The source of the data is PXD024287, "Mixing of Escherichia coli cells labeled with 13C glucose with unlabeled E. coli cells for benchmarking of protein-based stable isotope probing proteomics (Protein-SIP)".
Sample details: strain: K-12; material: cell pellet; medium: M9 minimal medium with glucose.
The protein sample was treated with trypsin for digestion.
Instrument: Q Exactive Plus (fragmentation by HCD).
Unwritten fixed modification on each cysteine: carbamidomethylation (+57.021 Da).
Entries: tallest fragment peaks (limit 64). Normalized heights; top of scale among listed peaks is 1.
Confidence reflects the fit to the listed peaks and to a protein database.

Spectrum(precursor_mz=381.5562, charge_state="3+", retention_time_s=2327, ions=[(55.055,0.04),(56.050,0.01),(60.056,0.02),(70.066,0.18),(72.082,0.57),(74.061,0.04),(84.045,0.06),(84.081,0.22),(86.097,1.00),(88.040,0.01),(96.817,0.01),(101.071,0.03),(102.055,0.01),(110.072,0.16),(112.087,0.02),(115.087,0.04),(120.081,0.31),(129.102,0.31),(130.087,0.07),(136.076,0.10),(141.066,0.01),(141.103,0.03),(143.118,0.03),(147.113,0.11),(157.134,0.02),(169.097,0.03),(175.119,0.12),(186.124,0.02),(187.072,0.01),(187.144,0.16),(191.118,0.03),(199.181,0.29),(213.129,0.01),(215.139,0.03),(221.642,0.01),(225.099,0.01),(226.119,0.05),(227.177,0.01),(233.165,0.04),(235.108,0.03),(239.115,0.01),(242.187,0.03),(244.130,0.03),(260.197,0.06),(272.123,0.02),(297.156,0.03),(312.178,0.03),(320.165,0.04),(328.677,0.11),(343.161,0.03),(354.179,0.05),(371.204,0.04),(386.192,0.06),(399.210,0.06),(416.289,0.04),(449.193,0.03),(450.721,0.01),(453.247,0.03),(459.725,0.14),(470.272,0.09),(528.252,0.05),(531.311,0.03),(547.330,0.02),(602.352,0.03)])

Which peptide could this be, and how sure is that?
KAGNVAADGVIK
Confidence: 99%

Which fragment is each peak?
| m/z | ion |
|---|---|
| 72.082 | V immonium |
| 74.061 | y(1)²⁺ |
| 84.081 | K-NH3 immonium |
| 86.097 | L/I immonium |
| 88.040 | D immonium |
| 120.081 | b(3)-H2O²⁺ |
| 129.102 | y(1)-H2O |
| 130.087 | y(1)-NH3 |
| 147.113 | y(1) |
| 187.072 | AD internal |
| 242.187 | y(2)-H2O |
| 260.197 | y(2) |
| 272.123 | DGV internal |
| 343.161 | ADGV internal |
| 354.179 | b(4)-NH3 |
| 371.204 | b(4) |
| 416.289 | y(4) |
| 453.247 | b(5)-NH3 |
| 470.272 | b(5) |
| 531.311 | y(5) |
| 602.352 | y(6) |